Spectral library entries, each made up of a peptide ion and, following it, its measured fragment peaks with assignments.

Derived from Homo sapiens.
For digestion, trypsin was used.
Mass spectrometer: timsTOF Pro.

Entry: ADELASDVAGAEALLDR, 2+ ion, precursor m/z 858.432
```
316.114(43) "b3"
342.203(8) "int. LLD"
343.210(72)
358.164(22)
373.173(8) "int. ASDV"
387.148(8)
401.203(8) "a4"
403.228(23) "y3"
429.197(51) "b4"
442.279(19)
455.216(8)
457.232(31)
461.241(9)
472.242(8) "a5"
482.225(13) "b5-H2O"
485.310(8)
500.236(35) "b5"
501.232(11)
544.259(10)
554.256(11)
569.256(11) "b6-H2O"
570.313(14)
587.270(8) "b6"
587.349(27) "y5"
588.277(15)
601.280(9)
628.361(21)
644.304(13)
659.351(8)
684.282(17) "b7-H2O"
688.883(8)
697.348(11)
702.298(37) "b7"
711.372(13)
714.361(11)
716.396(28) "y6"
758.408(10)
766.406(9)
767.397(8)
773.327(8)
773.364(9) "a8"
783.351(10) "b8-H2O"
787.429(25) "y7"
794.378(9)
801.363(28) "b8"
802.377(13)
844.452(100) "y8"
846.466(11)
854.392(12) "b9-H2O"
872.396(24) "b9"
879.438(8)
915.489(94) "y9"
1001.559(35)
1014.558(43) "y10"
1058.576(28)
1059.580(32)
1129.592(22) "y11"
1132.602(8)
1145.611(36)
1216.614(33) "y12"
1217.614(36) "y12 isotope"
1287.655(33) "y13"
1373.699(9)
1373.723(9)
```
Reliability: firm